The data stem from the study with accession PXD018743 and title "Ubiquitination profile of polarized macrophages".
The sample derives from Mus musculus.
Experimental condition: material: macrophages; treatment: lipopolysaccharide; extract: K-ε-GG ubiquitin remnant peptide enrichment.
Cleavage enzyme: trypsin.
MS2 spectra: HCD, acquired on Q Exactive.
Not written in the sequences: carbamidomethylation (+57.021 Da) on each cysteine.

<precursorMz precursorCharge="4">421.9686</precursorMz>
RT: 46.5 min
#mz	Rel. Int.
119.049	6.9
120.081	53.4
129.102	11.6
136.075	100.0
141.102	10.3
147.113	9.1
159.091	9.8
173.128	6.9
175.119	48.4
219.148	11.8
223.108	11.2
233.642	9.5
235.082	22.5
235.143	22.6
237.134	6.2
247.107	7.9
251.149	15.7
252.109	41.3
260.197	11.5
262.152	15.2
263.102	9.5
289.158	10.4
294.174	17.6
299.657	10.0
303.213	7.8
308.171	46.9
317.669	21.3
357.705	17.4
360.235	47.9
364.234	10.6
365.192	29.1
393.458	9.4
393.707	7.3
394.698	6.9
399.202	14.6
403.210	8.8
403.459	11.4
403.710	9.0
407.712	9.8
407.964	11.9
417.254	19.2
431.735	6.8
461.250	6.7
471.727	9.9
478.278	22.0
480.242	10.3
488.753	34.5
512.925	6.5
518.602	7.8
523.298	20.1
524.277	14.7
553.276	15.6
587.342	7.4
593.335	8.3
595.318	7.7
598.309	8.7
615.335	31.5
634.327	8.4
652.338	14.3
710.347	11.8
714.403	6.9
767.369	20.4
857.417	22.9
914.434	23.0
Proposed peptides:
1. NHLLHVFDEYK(+114.04)R [firm, 99%]
Molecular formula: C76H113N23O21 | Theoretical neutral mass: 1683.8481 Da | Precursor mass error: -1.7 ppm | Share of listed intensity explained: 55% | From protein: Annexin A4 (Anxa4, P97429) | Location: 203-214 | Species: Mus musculus | Neutral mass: 1683.845 Da | Residues whose order the peaks leave open: F7-D8
Peak assignments:
120.081 → imm F
136.075 → imm Y
175.119 → y_1
235.082 → b_2-NH3
237.134 → HV internal
251.149 → HL internal
252.109 → b_2
263.102 → FD internal
299.657 → b_5-NH3(2+)
308.171 → b_5(2+)
357.705 → b_6(2+)
364.234 → HLL internal
365.192 → b_3
393.458 → y_11(4+)
393.707 → y_11(4+) iso1
417.254 → y_2
461.250 → b_4-NH3
478.278 → b_4
480.242 → b_8-NH3(2+)
488.753 → b_8(2+)
524.277 → y_11(3+)
553.276 → b_9(2+)
587.342 → a_5
598.309 → b_5-NH3
615.335 → b_5
714.403 → b_6